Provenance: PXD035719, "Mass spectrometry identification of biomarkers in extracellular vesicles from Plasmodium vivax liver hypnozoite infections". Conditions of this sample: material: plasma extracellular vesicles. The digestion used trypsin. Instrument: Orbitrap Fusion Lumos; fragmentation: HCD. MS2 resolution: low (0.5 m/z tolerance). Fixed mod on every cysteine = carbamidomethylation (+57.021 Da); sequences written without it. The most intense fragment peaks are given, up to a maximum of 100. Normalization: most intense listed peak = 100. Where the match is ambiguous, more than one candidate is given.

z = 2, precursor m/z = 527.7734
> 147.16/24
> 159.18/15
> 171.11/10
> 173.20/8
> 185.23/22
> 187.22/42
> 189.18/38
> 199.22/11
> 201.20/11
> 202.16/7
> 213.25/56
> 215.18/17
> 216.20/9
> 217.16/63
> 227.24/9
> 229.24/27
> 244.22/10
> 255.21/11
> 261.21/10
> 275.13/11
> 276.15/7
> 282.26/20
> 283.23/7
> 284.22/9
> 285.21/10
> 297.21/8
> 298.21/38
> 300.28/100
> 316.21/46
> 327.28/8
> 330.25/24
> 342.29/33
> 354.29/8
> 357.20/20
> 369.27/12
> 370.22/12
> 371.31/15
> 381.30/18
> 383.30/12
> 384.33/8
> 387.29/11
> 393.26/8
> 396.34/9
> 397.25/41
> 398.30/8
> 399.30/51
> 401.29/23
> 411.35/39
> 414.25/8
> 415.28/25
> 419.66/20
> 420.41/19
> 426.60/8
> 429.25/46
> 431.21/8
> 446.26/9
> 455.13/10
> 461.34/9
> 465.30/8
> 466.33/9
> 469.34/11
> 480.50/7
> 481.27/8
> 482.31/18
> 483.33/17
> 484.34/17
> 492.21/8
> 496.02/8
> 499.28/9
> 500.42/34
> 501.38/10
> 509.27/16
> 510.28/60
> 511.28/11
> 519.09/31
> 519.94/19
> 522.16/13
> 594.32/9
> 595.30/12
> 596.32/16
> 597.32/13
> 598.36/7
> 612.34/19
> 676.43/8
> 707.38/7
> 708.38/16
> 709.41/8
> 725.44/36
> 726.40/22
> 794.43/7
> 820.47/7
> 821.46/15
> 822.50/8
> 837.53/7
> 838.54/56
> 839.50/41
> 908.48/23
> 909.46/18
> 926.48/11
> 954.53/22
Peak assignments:
147.16,y1+ +K
261.21,y2+ +N
461.34,y4+ +SL
612.34,y5+ +E(na)
725.44,y6+ +L
838.54,y7+ +L
484.34,y8++ +E
217.16,b2+ +SE
330.25,b3+ +L
594.32,b5+ +LE(na)
794.43,b7+ +SL
908.48,b8+ +N
244.22,y2-NH3+
595.30,y5-NH3+
707.38,y6-H2O+
708.38,y6-NH3+
354.29,y6-H2O++
820.47,y7-H2O+
821.46,y7-NH3+
199.22,b2-H2O+
189.18,a2+
519.09,precursor-H2O++
709.41,y6-NH3+ 13C
822.50,y7-NH3+ 13C
Match: SELLESLNK with a sodium ion in place of a proton (+21.982 Da) (unlocalised) (prob. 90%)